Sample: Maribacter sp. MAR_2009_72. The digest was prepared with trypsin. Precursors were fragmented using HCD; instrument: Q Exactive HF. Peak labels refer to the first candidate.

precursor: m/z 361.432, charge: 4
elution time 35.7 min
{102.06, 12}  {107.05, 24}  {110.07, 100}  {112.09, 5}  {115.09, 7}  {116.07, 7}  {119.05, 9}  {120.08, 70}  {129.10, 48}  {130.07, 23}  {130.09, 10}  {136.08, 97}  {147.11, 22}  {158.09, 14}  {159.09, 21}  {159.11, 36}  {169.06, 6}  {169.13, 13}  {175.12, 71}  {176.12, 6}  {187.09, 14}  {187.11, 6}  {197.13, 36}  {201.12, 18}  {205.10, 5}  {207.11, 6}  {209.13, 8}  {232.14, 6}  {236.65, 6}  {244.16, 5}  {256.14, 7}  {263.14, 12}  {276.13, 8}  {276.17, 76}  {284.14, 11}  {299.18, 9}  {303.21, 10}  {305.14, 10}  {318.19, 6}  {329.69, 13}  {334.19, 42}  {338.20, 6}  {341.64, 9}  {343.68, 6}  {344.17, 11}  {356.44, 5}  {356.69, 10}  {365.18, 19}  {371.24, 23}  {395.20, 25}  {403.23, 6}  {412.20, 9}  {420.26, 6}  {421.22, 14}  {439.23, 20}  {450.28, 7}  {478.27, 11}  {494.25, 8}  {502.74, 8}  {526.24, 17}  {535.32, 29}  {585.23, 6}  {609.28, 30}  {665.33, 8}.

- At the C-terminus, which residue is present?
  The residue is arginine (R).

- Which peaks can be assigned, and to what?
  175.12 → y1
276.17 → y2
439.23 → y3
129.10 → b2(2+)
420.26 → b3
502.74 → b8(2+)
158.09 → y1-NH3
421.22 → y3-H2O
403.23 → b3-NH3
343.68 → b5-NH3(2+)
585.23 → PWEGD internal
102.06 → immonium E
112.09 → immonium R-NH3
136.08 → immonium Y
159.09 → immonium W
176.12 → y1+i

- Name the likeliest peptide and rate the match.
  * KKYPWEGDYTR [99%]